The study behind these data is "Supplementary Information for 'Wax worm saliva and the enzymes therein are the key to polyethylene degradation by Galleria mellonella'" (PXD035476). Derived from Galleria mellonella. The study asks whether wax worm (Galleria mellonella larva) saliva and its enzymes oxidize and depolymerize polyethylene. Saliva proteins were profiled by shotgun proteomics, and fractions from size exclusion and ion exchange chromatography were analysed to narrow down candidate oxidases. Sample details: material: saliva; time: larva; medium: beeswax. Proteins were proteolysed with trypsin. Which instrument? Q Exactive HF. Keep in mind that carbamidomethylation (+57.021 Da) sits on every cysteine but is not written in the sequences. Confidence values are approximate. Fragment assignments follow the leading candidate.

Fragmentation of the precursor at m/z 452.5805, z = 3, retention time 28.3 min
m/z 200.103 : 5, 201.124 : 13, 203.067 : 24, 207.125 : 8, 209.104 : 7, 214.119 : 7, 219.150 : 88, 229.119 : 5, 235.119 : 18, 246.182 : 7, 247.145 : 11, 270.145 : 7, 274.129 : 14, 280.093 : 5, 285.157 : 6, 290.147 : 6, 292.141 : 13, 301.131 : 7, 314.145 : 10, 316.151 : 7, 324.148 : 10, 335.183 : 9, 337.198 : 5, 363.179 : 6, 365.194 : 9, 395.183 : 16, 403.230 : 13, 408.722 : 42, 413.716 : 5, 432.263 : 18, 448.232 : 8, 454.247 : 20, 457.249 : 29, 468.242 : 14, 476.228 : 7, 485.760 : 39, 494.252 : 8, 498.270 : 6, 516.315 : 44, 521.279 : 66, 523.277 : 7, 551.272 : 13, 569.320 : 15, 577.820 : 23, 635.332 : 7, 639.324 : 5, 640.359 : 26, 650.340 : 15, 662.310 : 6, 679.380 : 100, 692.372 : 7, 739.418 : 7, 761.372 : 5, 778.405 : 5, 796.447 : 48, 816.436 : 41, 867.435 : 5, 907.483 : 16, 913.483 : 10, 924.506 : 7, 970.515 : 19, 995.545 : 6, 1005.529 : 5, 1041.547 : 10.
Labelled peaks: 219.15 a2+, 246.18 y2+, 247.15 b2+, 285.16 internal-VNA, 314.15 internal-NAQ, 365.19 internal-GVAH, 395.18 internal-AHW, 432.26 y3+, 454.25 y8-NH3++, 494.25 internal-VAHW, 569.32 y4+, 640.36 y5+, 796.45 y7+, 907.48 y8-NH3+, 924.51 y8+, 995.55 y9+
Likeliest peptide: FVNAQGVAHWVK (firm, 99%)
Molecular formula: C64H94N18O15 | Matched intensity: 30% | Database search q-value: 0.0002 | Species: Galleria mellonella | Neutral mass: 1354.720 Da | Residues whose order the peaks leave open: F1-V2, G6-V7, V11-K12
Apparently also in the isolation window: SDLAGPHYLLDR [z=3] - 203.07 b2+, 290.15 y2+, 316.15 b3+, 403.23 y3+, 516.32 y4+, 679.38 y5+, 816.44 y6+, 970.52 y8+, 1041.55 y9+